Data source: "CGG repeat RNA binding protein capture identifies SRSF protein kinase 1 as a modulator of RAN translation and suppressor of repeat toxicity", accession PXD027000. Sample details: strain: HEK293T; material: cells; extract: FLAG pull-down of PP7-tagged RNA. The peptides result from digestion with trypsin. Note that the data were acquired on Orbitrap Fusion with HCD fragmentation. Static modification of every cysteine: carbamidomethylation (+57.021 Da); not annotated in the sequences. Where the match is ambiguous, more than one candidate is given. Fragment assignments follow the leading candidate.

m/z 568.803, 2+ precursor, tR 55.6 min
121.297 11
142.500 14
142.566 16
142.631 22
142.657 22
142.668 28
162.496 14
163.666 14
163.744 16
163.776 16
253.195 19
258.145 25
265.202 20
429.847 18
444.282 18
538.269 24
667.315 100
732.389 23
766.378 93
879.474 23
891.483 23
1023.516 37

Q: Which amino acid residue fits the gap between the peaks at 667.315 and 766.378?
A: Observed 99.063, residue mass 99.068, matched to valine (V).

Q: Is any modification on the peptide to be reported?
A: Yes, it carries a heavy SILAC label on R10.

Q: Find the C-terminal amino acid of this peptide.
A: R, that is, arginine.

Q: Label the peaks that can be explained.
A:
- 538.27: y4
- 667.32: y5
- 766.38: y6
- 879.47: y7
- 1023.52: y9
- 258.15: b3

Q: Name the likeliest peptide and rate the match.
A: LGSLVENNER(+6.02) (0.99)

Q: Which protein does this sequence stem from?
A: Eukaryotic translation initiation factor 3 subunit C-like protein (EIF3CL, B5ME19), residues 864 to 873; it is shared, with other genes numbering 1.

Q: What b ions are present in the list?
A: b3.